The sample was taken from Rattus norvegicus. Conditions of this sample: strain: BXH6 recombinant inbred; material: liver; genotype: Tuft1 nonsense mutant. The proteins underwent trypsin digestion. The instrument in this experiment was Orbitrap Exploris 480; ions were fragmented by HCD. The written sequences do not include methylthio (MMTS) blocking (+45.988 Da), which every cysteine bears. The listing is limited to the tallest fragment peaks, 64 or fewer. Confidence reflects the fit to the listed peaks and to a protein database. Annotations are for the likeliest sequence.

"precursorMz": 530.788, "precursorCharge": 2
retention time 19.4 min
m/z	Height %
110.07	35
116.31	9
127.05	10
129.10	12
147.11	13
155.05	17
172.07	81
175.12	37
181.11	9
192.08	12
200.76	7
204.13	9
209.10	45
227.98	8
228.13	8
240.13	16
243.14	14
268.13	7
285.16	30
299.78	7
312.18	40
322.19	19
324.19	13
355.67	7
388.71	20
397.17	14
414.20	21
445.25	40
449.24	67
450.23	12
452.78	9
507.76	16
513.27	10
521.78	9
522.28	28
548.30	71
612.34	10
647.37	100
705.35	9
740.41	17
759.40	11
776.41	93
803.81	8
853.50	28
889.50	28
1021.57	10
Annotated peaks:
110.07: imm. H
155.05: b2-17
172.07: b2
175.12: y1
243.14: internal LE
268.13: b3-17
285.16: b3
312.18: y2
324.19: y5^2+
388.71: y6^2+
397.17: b4-17
414.20: b4
445.25: y7^2+
449.24: y3
513.27: b5
521.78: precursor-18^2+
548.30: y4
612.34: b6
647.37: y5
759.40: y6-17
776.41: y6
889.50: y7
Sequence: GNLEVVHHR
Match probability: 99%
Modifications: none
Calculated monoisotopic mass: 1059.5574 Da
Matched intensity: 70%
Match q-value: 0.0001
Neutral mass: 1059.561 Da
Order not fixed by the main ion series: G1-N2